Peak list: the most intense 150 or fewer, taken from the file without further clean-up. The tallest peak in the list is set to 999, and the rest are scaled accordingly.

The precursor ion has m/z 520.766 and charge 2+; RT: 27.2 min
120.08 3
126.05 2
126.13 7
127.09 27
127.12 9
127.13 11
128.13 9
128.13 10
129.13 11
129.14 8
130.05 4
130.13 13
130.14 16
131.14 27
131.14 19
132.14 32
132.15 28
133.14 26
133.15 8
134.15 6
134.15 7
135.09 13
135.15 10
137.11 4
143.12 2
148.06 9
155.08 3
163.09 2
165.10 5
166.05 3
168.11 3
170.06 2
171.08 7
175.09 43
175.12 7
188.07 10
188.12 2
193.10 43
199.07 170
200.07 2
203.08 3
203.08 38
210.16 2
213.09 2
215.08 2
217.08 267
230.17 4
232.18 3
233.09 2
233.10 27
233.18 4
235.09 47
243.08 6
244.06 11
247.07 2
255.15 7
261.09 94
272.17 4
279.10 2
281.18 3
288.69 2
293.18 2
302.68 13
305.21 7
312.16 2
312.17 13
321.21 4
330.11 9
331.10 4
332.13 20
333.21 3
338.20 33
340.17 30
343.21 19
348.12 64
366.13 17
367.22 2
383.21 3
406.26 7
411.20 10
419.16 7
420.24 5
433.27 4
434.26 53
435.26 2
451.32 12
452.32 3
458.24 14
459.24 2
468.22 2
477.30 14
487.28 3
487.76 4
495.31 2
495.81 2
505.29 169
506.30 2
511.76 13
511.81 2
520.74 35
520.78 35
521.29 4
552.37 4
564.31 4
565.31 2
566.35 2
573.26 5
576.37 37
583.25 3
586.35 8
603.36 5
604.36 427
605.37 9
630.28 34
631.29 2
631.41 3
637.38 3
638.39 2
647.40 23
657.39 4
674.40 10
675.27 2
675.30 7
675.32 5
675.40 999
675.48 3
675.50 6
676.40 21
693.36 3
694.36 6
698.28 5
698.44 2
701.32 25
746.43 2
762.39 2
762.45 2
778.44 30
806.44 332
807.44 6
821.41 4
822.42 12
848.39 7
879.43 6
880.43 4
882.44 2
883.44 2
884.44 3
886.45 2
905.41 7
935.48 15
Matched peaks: 235.09 [y2 +ES]; 366.13 [y3 +M]; 434.26 [b1 +[+304.2071]-E]; 505.29 [b2 +A]; 604.36 [b3 +V]; 675.40 [b4 +A]; 806.44 [b5 +M]; 935.48 [b6 +E]; 217.08 [y2-H2O]; 348.12 [y3-H2O]; 419.16 [y4-H2O]; 487.28 [b2-H2O]; 586.35 [b3-H2O]; 657.39 [b4-H2O]; 406.26 [a1]; 477.30 [a2]; 576.37 [a3]; 647.40 [a4]; 778.44 [a5]; 511.76 [precursor-H2O²⁺]; 175.09 [internal-AM-CO]; 203.08 [internal-AM]; 233.10 [internal-ME-CO]; 243.08 [internal-ME-H2O]; 261.09 [internal-ME]; 332.13 [internal-AME]; 305.21 [intact tag]; 126.13 [reporter]; 127.12 [reporter]; 127.13 [reporter]; 128.13 [reporter]; 128.13 [reporter]; 129.13 [reporter]; 129.14 [reporter]; 130.13 [reporter]; 130.14 [reporter]; 131.14 [reporter]; 131.14 [reporter]; 132.14 [reporter]; 132.15 [reporter]; 133.14 [reporter]; 133.15 [reporter]; 134.15 [reporter]; 134.15 [reporter]; 135.15 [reporter]; 435.26 [b1 13C]; 506.30 [b2 13C]; 605.37 [b3 13C]; 676.40 [b4 13C]; 807.44 [b5 13C]
Peptide: [+304.2071]-EAVAMES (very strong)
Modified residues: a TMTpro tag on the N-terminus; Elemental formula: C37[13C]7H74N8[15N]2O16S; Monoisotopic mass: 1039.5181 Da; Intensity explained: 78%; Backbone bonds with an ion: 6 of 6; Observed mass: 1039.517 Da; Residues the ladder does not order: none

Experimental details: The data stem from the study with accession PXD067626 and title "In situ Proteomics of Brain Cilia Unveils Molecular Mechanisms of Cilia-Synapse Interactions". Sample organism: Mus musculus. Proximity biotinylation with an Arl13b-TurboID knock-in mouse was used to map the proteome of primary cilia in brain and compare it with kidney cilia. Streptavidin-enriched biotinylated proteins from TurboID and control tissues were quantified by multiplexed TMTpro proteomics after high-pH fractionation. Conditions of this sample: extract: streptavidin-enriched biotinylated proteins; fraction: fraction 1. The digestion used trypsin. Peptide fragmentation: HCD.